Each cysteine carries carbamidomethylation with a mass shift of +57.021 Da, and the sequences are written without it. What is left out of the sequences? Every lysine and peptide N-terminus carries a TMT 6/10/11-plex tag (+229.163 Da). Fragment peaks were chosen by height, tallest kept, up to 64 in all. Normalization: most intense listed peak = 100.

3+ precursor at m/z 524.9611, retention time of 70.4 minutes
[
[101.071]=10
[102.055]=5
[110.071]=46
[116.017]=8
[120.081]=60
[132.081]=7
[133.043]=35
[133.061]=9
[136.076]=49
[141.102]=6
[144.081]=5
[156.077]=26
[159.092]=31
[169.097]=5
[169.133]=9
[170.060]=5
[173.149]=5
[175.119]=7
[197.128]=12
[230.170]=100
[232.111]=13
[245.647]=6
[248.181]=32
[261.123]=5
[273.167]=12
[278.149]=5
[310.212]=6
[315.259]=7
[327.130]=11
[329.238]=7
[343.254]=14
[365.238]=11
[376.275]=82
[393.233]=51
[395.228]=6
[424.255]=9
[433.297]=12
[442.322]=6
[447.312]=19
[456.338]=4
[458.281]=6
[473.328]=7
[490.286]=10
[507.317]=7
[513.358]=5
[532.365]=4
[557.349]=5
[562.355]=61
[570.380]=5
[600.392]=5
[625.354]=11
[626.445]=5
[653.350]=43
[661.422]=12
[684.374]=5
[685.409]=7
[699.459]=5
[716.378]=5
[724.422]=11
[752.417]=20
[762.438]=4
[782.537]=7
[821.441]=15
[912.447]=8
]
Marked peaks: 133.043 = C(cam) immonium, 136.076 = Y immonium, 159.092 = W immonium, 230.170 = intact tag, 261.123 = PY internal, 273.167 = y2-NH3 2+, 365.238 = a1, 376.275 = y1, 393.233 = b1, 490.286 = b2, 562.355 = y2, 625.354 = a3, 653.350 = b3, 661.422 = y3, 724.422 = a4, 752.417 = b4, 912.447 = b5
First choice: YPYVCVWK
Confidence: 99%
Mods: only the fixed ones | Formula: C71[13C]8H115N13[15N]2O16S | Precursor mass error: +2.5 ppm | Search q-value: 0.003 | From protein: Ladderlectin (LOC100690771, A0A669DC63) | Taxon: Oreochromis niloticus | Order not shown by the fragments: none

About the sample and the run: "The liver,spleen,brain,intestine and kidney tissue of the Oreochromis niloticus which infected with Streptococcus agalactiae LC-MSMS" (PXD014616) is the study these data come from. The sample material stems from Oreochromis niloticus niloticus. Sample conditions: fraction: 10. The protein sample was treated with trypsin for digestion. Note that the data were acquired on Q Exactive with HCD fragmentation.